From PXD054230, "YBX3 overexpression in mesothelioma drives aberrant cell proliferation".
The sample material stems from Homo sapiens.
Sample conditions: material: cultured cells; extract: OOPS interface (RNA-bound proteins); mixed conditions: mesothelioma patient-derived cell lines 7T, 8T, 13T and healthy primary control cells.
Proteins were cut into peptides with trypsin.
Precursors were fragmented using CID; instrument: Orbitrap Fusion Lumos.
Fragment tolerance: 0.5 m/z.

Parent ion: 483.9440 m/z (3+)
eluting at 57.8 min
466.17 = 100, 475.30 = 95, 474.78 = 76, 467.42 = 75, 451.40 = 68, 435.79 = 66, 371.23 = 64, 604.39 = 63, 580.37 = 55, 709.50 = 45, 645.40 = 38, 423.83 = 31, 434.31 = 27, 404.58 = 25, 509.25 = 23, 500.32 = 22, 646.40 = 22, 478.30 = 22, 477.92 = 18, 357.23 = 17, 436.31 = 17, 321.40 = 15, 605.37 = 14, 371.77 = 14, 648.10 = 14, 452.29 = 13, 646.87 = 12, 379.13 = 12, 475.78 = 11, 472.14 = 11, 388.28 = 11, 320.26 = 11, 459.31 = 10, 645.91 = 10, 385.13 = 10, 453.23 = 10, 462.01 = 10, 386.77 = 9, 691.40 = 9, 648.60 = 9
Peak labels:
- 451.40: y1+
- 580.37: y2+
- 709.50: y3+
- 423.83: y4++
- 459.31: y5++
- 434.31: b1+
- 604.39: b3+
- 371.23: b4++
- 435.79: b5++
- 691.40: y3-H2O+
- 478.30: p-H2O+++
- 452.29: y1+ isotope
- 605.37: b3+ isotope
Best candidate: [TMTpro]-EVAHEEK[TMTpro]
Match probability: 99%
Runners-up: none close
Formula: C51[13C]14H106N12[15N]4O20
Calculated mass: 1448.8120 Da
Precursor mass error: -1.3 ppm
Share of listed intensity explained: 41%
Protein: A-kinase anchor protein 13 (AKAP13, Q12802)
Precursor neutral mass: 1448.810 Da
Order taken from the database: none